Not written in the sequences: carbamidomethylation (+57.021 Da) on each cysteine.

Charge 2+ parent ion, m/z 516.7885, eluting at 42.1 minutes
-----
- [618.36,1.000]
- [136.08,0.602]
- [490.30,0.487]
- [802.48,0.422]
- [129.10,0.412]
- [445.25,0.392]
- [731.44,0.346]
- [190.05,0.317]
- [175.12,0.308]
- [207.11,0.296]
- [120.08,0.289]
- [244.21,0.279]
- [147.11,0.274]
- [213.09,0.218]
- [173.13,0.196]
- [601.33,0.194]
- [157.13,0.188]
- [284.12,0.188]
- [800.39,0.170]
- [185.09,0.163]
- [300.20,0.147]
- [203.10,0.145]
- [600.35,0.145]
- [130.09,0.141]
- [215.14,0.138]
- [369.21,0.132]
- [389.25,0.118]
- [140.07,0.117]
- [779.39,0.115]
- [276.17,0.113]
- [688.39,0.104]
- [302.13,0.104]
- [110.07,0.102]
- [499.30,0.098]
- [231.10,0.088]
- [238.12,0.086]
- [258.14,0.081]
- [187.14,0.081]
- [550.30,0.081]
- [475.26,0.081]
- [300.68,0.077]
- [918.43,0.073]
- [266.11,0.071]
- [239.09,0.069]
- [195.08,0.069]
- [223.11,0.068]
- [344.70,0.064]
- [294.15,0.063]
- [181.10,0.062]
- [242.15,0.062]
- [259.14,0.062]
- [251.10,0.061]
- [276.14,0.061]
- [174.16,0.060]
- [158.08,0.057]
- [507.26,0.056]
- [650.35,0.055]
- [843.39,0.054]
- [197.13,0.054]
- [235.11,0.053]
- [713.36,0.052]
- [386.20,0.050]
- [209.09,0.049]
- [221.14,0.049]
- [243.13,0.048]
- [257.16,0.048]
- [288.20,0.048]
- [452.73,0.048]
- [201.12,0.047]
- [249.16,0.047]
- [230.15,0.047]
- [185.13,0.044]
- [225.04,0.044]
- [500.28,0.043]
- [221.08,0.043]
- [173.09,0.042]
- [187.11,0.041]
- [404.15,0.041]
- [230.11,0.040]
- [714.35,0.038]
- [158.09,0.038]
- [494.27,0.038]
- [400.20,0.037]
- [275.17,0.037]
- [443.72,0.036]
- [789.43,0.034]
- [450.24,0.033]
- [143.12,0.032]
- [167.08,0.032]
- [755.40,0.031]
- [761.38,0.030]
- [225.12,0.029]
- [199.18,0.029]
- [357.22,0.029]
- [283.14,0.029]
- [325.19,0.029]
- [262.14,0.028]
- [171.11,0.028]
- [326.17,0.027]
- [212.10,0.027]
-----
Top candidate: ETAIQTITR
P(correct): 0.99
Next best: none
Molecular formula: C43H77N13O16; Theoretical neutral mass: 1031.5611 Da; Explained intensity: 35%; Protein match: histidine--tRNA ligase (EHI_180020, C4M653); Location: 54-62; Precursor neutral mass: 1031.562 Da
Peak identities: 158.09 is y_1-NH3; 175.12 is y_1; 203.10 is a_2; 213.09 is b_2-H2O; 231.10 is b_2; 259.14 is y_2-NH3; 276.17 is y_2; 284.12 is b_3-H2O; 300.68 is y_5-H2O(2+); 302.13 is b_3; 357.22 is y_6-H2O(2+); 389.25 is y_3; 490.30 is y_4; 600.35 is y_5-H2O; 601.33 is y_5-NH3; 618.36 is y_5; 731.44 is y_6; 802.48 is y_7

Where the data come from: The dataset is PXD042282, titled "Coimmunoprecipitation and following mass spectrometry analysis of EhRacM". Sample source (organism): Entamoeba histolytica HM-1:IMSS. DSP crosslinking, anti-HA agarose immunoprecipitation, HA-peptide elution; SP3 cleanup, reduction/alkylation, on-bead trypsin digestion; nanoLC C18 reverse-phase, Orbitrap Fusion Lumos DDA with HCD; Mascot/Scaffold search. Recorded for this sample: strain: HM-1:IMSS; material: trophozoites; genotype: empty vector (pEhEx-HA mock); treatment: DSP crosslinking; medium: BIS medium; extract: anti-HA co-immunoprecipitation eluate. The digest was prepared with trypsin. Instrument | Orbitrap Fusion Lumos.